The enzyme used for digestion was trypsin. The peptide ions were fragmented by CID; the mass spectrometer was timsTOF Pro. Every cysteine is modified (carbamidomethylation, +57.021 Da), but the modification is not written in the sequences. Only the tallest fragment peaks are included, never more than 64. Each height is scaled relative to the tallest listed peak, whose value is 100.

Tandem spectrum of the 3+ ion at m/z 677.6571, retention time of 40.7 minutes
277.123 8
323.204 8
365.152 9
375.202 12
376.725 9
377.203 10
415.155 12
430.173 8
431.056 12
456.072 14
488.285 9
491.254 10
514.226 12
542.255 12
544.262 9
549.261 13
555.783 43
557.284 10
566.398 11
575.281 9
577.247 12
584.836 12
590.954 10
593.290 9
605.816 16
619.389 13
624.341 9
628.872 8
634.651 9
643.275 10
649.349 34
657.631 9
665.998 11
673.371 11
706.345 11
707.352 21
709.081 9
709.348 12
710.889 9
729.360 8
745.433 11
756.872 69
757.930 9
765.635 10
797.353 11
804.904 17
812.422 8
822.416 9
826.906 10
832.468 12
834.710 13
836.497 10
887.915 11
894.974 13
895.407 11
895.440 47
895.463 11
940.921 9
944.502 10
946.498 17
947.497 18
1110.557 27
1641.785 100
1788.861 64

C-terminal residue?
That is arginine (R).

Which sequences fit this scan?
ELFETDSVYDSEKLAER (prob. 99%)

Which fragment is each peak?
* 1641.785 = y(14)
* 756.872 = y(13)^2
* 1788.861 = y(15)
* 555.783 = y(9)^2
* 1110.557 = y(9)
* 947.497 = y(8)
* 375.202 = y(3)
* 832.468 = y(7)
* 745.433 = y(6)
* 706.345 = y(12)^2
* 491.254 = LFET internal
* 488.285 = y(4)
* 634.651 = y(16)^3